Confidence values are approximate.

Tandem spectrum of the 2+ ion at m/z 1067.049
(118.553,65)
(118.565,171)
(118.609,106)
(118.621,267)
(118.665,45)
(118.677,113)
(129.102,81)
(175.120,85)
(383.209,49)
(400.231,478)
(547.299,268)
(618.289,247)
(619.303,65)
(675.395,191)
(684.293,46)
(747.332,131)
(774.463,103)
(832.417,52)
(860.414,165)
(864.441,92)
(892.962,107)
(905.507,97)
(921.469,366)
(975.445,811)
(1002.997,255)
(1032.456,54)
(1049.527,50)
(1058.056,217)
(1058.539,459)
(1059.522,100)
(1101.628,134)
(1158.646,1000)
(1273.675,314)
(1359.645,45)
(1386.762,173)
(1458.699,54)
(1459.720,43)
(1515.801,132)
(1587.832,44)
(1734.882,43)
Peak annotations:
* 175.12 = y_1+
* 400.23 = y_4+
* 547.30 = y_5+
* 675.40 = y_6+
* 774.46 = y_7+
* 905.51 = y_8+
* 1101.63 = y_10+
* 1158.65 = y_11+
* 1273.68 = y_12+
* 1386.76 = y_13+
* 1515.80 = y_14+
* 864.44 = y_16++
* 892.96 = y_17++
* 921.47 = y_18++
* 1003.00 = y_19++
* 618.29 = b_6+
* 747.33 = b_7+
* 860.41 = b_8+
* 975.45 = b_9+
* 1032.46 = b_10+
* 1458.70 = b_14+
* 383.21 = y_4-NH3+
* 832.42 = a_8+
* 1058.54 = p-NH3++
Leading candidate: KYGGPDEIDGPVMVKFPGAR (confidence 0.99)
Mods: none
Elemental formula: C96H149N25O28S
Monoisotopic mass: 2132.0725 Da
Share of listed intensity explained: 79%
Bond coverage: 15 of 19
Species: Methanococcus maripaludis
Precursor neutral mass: 2132.083 Da
Order not shown by the fragments: P5-D6, P11-V12, P17-A19

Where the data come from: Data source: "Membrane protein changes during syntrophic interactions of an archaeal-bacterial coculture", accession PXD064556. Organisms in this study: Nitratidesulfovibrio vulgaris str. Hildenborough and Methanococcus maripaludis S2. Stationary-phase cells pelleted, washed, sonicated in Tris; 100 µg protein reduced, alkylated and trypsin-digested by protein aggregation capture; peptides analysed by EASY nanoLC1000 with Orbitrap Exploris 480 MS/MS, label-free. Recorded for this sample: treatment: monoculture; material: whole cells; medium: CCMA medium, anaerobic, 37 °C; time: stationary phase. Digestion: trypsin. Data were collected with HCD fragmentation on Orbitrap Exploris 480.